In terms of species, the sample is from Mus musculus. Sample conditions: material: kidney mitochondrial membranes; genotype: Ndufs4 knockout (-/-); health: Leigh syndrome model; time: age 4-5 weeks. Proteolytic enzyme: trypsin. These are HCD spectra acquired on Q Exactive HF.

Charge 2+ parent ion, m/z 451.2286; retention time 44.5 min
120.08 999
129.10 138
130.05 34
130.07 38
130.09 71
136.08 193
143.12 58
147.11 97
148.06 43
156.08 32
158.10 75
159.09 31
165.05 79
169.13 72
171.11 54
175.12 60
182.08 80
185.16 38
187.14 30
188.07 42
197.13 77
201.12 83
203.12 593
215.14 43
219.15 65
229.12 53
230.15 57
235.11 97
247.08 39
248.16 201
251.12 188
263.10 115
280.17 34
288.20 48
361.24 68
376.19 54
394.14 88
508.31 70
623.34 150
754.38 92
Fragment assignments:
120.08 F immonium
248.16 y2+
251.12 a2+
623.34 y5+
129.10 y1-H2O+
263.10 internal DF
147.11 y1+
235.11 internal DF-CO
754.38 y6+
394.14 b3+
197.13 internal LT-H2O
130.09 y1-NH3+
508.31 y4+
361.24 y3+
230.15 y2-H2O+
376.19 internal DFL
215.14 internal LT
247.08 internal MD
187.14 internal LT-CO
ID: FMDFLTK [secure, 99%]
PTMs: none | Formula: C43H64N8O11S | Monoisotopic mass: 900.4415 Da | Mass error: +1.2 ppm | Intensity explained: 60% | Bond coverage: 6 of 6 | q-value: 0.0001 | Measured neutral mass: 900.443 Da